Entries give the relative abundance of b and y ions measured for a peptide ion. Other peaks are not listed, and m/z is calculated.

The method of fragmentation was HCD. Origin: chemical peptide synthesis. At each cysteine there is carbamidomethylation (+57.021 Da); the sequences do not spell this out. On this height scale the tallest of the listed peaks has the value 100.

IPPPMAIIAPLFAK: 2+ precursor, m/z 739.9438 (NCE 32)
147.113 | 13.0 y_1,
211.144 | 34.0 b_2,
218.150 | 12.0 y_2,
365.218 | 8.0 y_3,
575.355 | 28.0 y_5,
586.349 | 12.0 y_11 2+,
607.327 | 8.0 b_6,
634.875 | 100.0 y_12 2+,
646.392 | 17.0 y_6,
683.402 | 72.0 y_13 2+,
720.411 | 4.0 b_7,
759.476 | 13.0 y_7,
872.560 | 4.0 y_8,
904.532 | 14.0 b_9,
943.598 | 11.0 y_9,
1001.585 | 6.0 b_10,
1074.638 | 6.0 y_10,
1114.669 | 2.0 b_11,
1171.691 | 26.0 y_11,
1268.744 | 60.0 y_12

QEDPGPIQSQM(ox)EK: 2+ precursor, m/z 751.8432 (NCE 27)
147.113 | 3.0 y_1,
258.108 | 13.0 b_2,
276.155 | 3.0 y_2,
373.135 | 25.0 b_3,
423.191 | 5.0 y_3,
488.742 | 10.0 y_8 2+,
517.253 | 3.0 y_9 2+,
527.210 | 3.0 b_5,
551.249 | 4.0 y_4,
565.779 | 100.0 y_10 2+,
623.293 | 29.0 y_11 2+,
638.281 | 23.0 y_5,
737.346 | 5.0 b_7,
766.340 | 24.0 y_6,
865.405 | 4.0 b_8,
879.424 | 3.0 y_7,
976.477 | 21.0 y_8,
1033.498 | 11.0 y_9,
1130.551 | 56.0 y_10,
1245.578 | 13.0 y_11

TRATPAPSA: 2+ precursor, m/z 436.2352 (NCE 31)
177.087 | 6.0 y_2,
258.156 | 2.0 b_2,
264.150 | 3.0 b_5 2+,
274.140 | 38.0 y_3,
299.669 | 3.0 b_6 2+,
348.195 | 2.0 b_7 2+,
430.241 | 13.0 b_4,
527.294 | 2.0 b_5,
598.331 | 100.0 b_6,
782.416 | 2.0 b_8

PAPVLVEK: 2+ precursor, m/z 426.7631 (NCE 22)
147.113 | 2.0 y_1,
169.097 | 44.0 b_2,
276.155 | 2.0 y_2,
342.718 | 45.0 y_6 2+,
365.218 | 1.0 b_4,
375.224 | 2.0 y_3,
378.237 | 2.0 y_7 2+,
478.302 | 2.0 b_5,
488.308 | 4.0 y_4,
577.371 | 2.0 b_6,
587.376 | 2.0 y_5,
684.429 | 100.0 y_6,
706.413 | 1.0 b_7,
755.466 | 13.0 y_7

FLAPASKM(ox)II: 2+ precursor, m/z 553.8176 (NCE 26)
132.102 | 5.0 y_1,
245.186 | 3.0 y_2,
261.160 | 89.0 b_2,
332.197 | 38.0 b_3,
388.223 | 57.0 y_7 2+,
423.741 | 37.0 y_8 2+,
431.728 | 5.0 b_8 2+,
488.270 | 4.0 b_9 2+,
520.316 | 2.0 y_4,
607.348 | 6.0 y_5,
678.385 | 7.0 y_6,
775.438 | 100.0 y_7,
846.475 | 48.0 y_8,
862.449 | 8.0 b_8,
959.559 | 2.0 y_9,
975.533 | 5.0 b_9

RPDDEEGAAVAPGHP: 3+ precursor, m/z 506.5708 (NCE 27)
116.071 | 3.0 y_1,
204.106 | 17.0 y_4 2+,
239.624 | 8.0 y_5 2+,
253.130 | 8.0 y_2,
254.161 | 4.0 b_2,
289.158 | 6.0 y_6 2+,
307.132 | 1.0 b_5 2+,
310.151 | 9.0 y_3,
324.677 | 6.0 y_7 2+,
369.188 | 2.0 b_3,
371.654 | 8.0 b_6 2+,
400.164 | 25.0 b_7 2+,
407.204 | 100.0 y_4,
435.683 | 47.0 b_8 2+,
471.202 | 41.0 b_9 2+,
478.241 | 97.0 y_5,
484.215 | 7.0 b_4,
520.736 | 8.0 b_10 2+,
556.254 | 2.0 b_11 2+,
577.309 | 41.0 y_6,
613.258 | 12.0 b_5,
648.346 | 26.0 y_7,
719.383 | 2.0 y_8,
742.300 | 11.0 b_6,
776.405 | 4.0 y_9,
799.322 | 49.0 b_7,
870.359 | 60.0 b_8,
941.396 | 71.0 b_9,
1040.464 | 5.0 b_10,
1111.501 | 2.0 b_11

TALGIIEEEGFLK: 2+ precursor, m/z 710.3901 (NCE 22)
147.113 | 5.0 y_1,
173.092 | 28.0 b_2,
260.197 | 5.0 y_2,
286.176 | 19.0 b_3,
343.198 | 30.0 b_4,
407.265 | 4.0 y_3,
456.282 | 41.0 b_5,
464.287 | 7.0 y_4,
482.753 | 1.0 y_8 2+,
539.295 | 2.0 y_9 2+,
567.806 | 1.0 y_10 2+,
569.366 | 13.0 b_6,
593.329 | 6.0 y_5,
624.348 | 64.0 y_11 2+,
659.866 | 3.0 y_12 2+,
698.408 | 4.0 b_7,
722.372 | 13.0 y_6,
827.451 | 2.0 b_8,
851.415 | 43.0 y_7,
956.494 | 2.0 b_9,
964.499 | 100.0 y_8,
1013.515 | 2.0 b_10,
1077.583 | 14.0 y_9,
1134.604 | 52.0 y_10,
1160.583 | 2.0 b_11,
1247.688 | 15.0 y_11,
1273.667 | 2.0 b_12

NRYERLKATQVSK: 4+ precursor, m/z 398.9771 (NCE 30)
147.113 | 57.1 y_1,
234.145 | 100.0 y_2,
271.151 | 7.1 b_2,
333.213 | 71.4 y_3,
344.217 | 7.1 y_9 3+,
344.530 | 19.0 b_8 3+,
360.183 | 28.6 b_5 2+,
378.212 | 19.0 b_9 3+,
416.725 | 35.7 b_6 2+,
420.898 | 11.9 b_10 3+,
453.921 | 4.8 b_11 3+,
461.272 | 19.0 y_4,
480.772 | 69.0 b_7 2+,
482.932 | 19.0 b_12 3+,
516.291 | 38.1 b_8 2+,
562.320 | 7.1 y_5,
566.815 | 26.2 b_9 2+,
630.844 | 76.2 b_10 2+,
680.378 | 9.5 b_11 2+

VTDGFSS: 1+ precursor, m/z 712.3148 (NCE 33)
193.082 | 60.3 y_2,
201.123 | 63.9 b_2,
316.150 | 21.7 b_3,
340.150 | 15.7 y_3,
373.172 | 100.0 b_4,
520.240 | 39.8 b_5